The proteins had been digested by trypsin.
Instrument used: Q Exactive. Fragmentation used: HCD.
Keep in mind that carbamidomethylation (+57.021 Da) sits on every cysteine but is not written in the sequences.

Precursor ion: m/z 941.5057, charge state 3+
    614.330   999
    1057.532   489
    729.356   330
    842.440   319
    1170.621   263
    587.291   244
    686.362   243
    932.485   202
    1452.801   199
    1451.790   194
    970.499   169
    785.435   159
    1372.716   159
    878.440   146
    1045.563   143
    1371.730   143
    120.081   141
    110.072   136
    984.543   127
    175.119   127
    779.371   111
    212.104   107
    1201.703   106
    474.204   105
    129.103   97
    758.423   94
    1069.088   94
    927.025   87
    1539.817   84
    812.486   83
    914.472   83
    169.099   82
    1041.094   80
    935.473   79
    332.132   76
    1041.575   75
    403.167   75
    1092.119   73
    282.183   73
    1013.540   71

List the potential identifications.
AAMEALVVEVTKQ[Deamidated]PAIISQLDPVNER
Certainty: fairly high, 85%

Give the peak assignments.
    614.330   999 y5+
    1057.532   489 y9+
    729.356   330 y6+
    842.440   319 y7+
    1170.621   263 y10+
    587.291   244 b6+
    686.362   243 b7+
    932.485   202 unassigned
    1452.801   199 y13+ isotope
    1451.790   194 y13+
    970.499   169 y8+
    785.435   159 b8+
    1372.716   159 unassigned
    878.440   146 unassigned
    1045.563   143 unassigned
    1371.730   143 b13+
    120.081   141 unassigned
    110.072   136 unassigned
    984.543   127 unassigned
    175.119   127 y1+
    779.371   111 unassigned
    212.104   107 unassigned
    1201.703   106 unassigned
    474.204   105 b5+
    129.103   97 unassigned
    758.423   94 unassigned
    1069.088   94 y19++
    927.025   87 b18++
    1539.817   84 b15+
    812.486   83 unassigned
    914.472   83 b9+
    169.099   82 PA internal
    1041.094   80 unassigned
    935.473   79 unassigned
    332.132   76 AME internal
    1041.575   75 unassigned
    403.167   75 b4+
    1092.119   73 unassigned
    282.183   73 PAI internal
    1013.540   71 b10+

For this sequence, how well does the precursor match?
The calculated m/z equals 941.5038; accordingly, the error equals +2.0 ppm.

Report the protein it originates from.
ATP-dependent RNA helicase A (DHX9, Q08211), residues 1105 to 1130.

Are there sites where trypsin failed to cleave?
The enzyme failed to cut after K12, giving a count of 1.